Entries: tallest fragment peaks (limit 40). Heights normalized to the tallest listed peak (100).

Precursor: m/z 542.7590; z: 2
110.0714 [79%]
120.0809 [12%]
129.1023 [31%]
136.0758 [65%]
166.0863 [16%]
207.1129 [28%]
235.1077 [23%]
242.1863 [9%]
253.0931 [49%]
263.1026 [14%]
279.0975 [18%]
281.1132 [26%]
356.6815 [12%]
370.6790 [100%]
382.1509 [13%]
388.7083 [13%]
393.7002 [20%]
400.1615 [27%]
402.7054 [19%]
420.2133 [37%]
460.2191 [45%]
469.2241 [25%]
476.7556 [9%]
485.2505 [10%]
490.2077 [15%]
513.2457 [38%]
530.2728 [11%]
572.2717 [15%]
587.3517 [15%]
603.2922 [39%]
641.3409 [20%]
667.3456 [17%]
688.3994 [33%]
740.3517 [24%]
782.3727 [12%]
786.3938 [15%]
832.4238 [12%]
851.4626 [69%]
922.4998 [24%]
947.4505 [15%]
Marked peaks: 110.07 imm. H, 136.08 imm. Y, 253.09 b2, 460.22 b7(2+), 513.25 b4, 400.16 b3, 281.11 y2, 641.34 b5, 393.70 b6-H2O(2+), 402.71 b6(2+), 279.10 YD internal, 667.35 y5-H2O, 166.09 y1, 786.39 b6-H2O, 947.45 y7, 572.27 y4, 263.10 y2-H2O, 382.15 b3-H2O, 120.08 imm. F, 832.42 y6, 485.25 a4, 242.19 LK internal
Likeliest peptide: HDFLKYDF, very strong
Modified residues: none; Monoisotopic mass: 1083.5025 Da; Precursor mass error: +0.8 ppm; Explained intensity: 52%; Cleavages seen: 7 of 7; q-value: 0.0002; Protein match: Surfeit locus protein 4 (SURF4, O15260); Position in protein: 232-239; Protein's organism: Homo sapiens
Probable second peptide in the scan: YAYTGRLEL [z=2] - 235.11 b2, 587.35 y5, 688.40 y6, 851.46 y7, 922.50 y8

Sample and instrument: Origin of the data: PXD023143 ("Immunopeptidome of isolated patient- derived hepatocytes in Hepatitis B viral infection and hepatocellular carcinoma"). In terms of species, the sample is from Homo sapiens. Recorded for this sample: extract: HLA-I bound peptides (immunoprecipitation). Which protease was used? None; the peptides were measured undigested. The spectra come from Orbitrap Fusion Lumos, and fragmentation was by HCD.